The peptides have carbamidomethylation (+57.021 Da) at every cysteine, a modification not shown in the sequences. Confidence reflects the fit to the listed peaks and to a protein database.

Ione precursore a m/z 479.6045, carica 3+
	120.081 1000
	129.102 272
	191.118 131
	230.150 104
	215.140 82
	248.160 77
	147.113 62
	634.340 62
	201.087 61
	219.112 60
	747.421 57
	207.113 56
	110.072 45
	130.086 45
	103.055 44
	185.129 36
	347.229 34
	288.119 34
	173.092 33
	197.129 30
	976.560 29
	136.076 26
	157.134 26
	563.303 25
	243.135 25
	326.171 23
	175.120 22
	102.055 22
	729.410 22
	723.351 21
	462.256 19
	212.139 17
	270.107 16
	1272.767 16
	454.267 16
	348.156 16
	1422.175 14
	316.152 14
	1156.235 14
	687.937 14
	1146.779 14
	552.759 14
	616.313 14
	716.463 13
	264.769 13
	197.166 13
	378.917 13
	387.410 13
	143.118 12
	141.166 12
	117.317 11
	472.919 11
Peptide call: FAEITKLATDVTK (99%)
Mods: none | Elemental formula: C65H109N15O21 | Calculated mass: 1435.7922 Da | Error: -0.4 ppm | Cleavages seen: 10 of 12 | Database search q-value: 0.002 | Peptide ends: one end was not made by the enzyme
Ion assignments:
	120.081 1000 (imm F)
	129.102 272 (y(1)-H2O)
	191.118 131 (a(2))
	230.150 104 (y(2)-H2O)
	215.140 82 (IT internal)
	248.160 77 (y(2))
	147.113 62 (y(1))
	634.340 62 (y(6))
	201.087 61 (AE internal)
	219.112 60 (b(2))
	747.421 57 (y(7))
	207.113 56 (unknown)
	110.072 45 (unknown)
	130.086 45 (y(1)-NH3)
	103.055 44 (unknown)
	185.129 36 (LA internal)
	347.229 34 (y(3))
	288.119 34 (ATD internal)
	173.092 33 (AT internal)
	197.129 30 (IT-H2O internal)
	976.560 29 (y(9))
	136.076 26 (unknown)
	157.134 26 (LA-CO internal)
	563.303 25 (y(5))
	243.135 25 (EI internal)
	326.171 23 (unknown)
	175.120 22 (unknown)
	102.055 22 (imm E)
	729.410 22 (y(7)-H2O)
	723.351 21 (unknown)
	462.256 19 (y(4))
	212.139 17 (unknown)
	270.107 16 (ATD-H2O internal)
	1272.767 16 (unknown)
	454.267 16 (unknown)
	348.156 16 (b(3))
	1422.175 14 (unknown)
	316.152 14 (TDV internal)
	1156.235 14 (unknown)
	687.937 14 (unknown)
	1146.779 14 (unknown)
	552.759 14 (unknown)
	616.313 14 (unknown)
	716.463 13 (unknown)
	264.769 13 (unknown)
	197.166 13 (unknown)
	378.917 13 (unknown)
	387.410 13 (unknown)
	143.118 12 (unknown)
	141.166 12 (unknown)
	117.317 11 (unknown)
	472.919 11 (unknown)

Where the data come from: Sample source (organism): Rattus rattus. Exploratory bottom-up proteomics of rat limb bones to see how post-mortem conditions affect bone protein decay over short forensic timescales. Whole carcasses and excised fleshed limbs were exposed on a plastic surface, and defleshed bones were buried in soil. Samples were retrieved at intervals over 28 weeks, with 0-week controls. Digestion was done with trypsin. Acquired on Q Exactive HF.